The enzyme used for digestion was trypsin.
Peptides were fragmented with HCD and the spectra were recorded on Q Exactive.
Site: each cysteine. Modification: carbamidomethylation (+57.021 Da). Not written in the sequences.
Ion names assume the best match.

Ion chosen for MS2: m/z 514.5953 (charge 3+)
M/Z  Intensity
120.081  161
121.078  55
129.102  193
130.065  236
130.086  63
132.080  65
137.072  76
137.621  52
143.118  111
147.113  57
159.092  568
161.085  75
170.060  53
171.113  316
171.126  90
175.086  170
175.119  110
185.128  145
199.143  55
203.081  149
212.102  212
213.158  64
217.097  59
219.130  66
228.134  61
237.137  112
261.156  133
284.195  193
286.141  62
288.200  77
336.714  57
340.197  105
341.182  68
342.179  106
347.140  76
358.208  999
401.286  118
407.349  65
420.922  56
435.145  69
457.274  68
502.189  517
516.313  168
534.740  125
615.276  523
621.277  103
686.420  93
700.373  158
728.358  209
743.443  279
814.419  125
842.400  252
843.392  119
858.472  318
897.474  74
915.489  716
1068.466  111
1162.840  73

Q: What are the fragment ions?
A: 147.113 y1; 261.156 y2; 358.208 y3; 457.274 y4; 700.373 y6; 814.419 y7; 502.189 b4; 615.276 b5; 728.358 b6; 842.400 b7; 129.102 y1-H2O; 130.086 y1-NH3; 340.197 y3-H2O; 341.182 y3-NH3; 342.179 y6-NH3 2+; 1068.466 b9-NH3; 534.740 b9-NH3 2+; 212.102 internal PN; 228.134 internal LN; 159.092 imm(W)

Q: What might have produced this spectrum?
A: DRDDILNWGVPNK
Confidence in the match: 0.99
Another precursor seems to contribute: LGDGGLDILR, charge 2, m/z 514.79; its peaks: 171.113 b2; 175.119 y1; 286.141 b3; 401.286 y3; 516.313 y4; 686.420 y6; 743.443 y7; 858.472 y8; 915.489 y9